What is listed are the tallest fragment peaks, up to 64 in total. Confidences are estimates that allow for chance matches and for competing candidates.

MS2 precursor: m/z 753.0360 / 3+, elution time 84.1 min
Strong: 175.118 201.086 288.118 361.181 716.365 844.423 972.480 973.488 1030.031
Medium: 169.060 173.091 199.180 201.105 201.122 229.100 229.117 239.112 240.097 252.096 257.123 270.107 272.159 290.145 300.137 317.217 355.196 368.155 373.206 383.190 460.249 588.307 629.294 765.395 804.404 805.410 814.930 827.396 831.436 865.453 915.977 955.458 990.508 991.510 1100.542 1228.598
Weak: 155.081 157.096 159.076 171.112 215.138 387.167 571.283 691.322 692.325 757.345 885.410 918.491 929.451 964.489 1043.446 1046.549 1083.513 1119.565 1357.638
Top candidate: EGTLPMASLEQQQQQQVADR (0.99)
Modifications: none
Monoisotopic mass: 2256.0805 Da
Intensity explained: 44%
Bonds covered: 13 of 19
Protein: RAD21 cohesin complex component a (RAD21, A0A671X6B4)
Location: 481-500
Taxon: Sparus aurata
Measured neutral mass: 2256.086 Da
Assigned peaks:
* 175.118 = y1
* 290.145 = y2
* 361.181 = y3
* 460.249 = y4
* 588.307 = y5
* 716.365 = y6
* 844.423 = y7
* 972.480 = y8
* 1100.542 = y9
* 1228.598 = y10
* 1357.638 = y11
* 288.118 = b3
* 629.294 = b6
* 571.283 = y5-17
* 827.396 = y7-17
* 955.458 = y8-17
* 1083.513 = y9-17
* 169.060 = b2-18
* 270.107 = b3-18
* 383.190 = b4-18
* 159.076 = a2
* 272.159 = internal GTL
* 300.137 = internal PMA
* 387.167 = internal PMAS

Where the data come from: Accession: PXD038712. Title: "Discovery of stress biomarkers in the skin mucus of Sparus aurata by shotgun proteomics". Sample from Sparus aurata. Gilthead seabream were exposed to mild and more intense levels of different stressors (overcrowding, repeated net-handling, hypoxia) in triplicate tanks, with four fish per tank sampled. Skin mucus proteomes were profiled by shotgun proteomics to find minimally invasive stress biomarkers and stress-related pathway changes. Experimental condition: material: skin mucus; treatment: hypoxia. Protein digestion was performed with trypsin. Instrument: Q Exactive.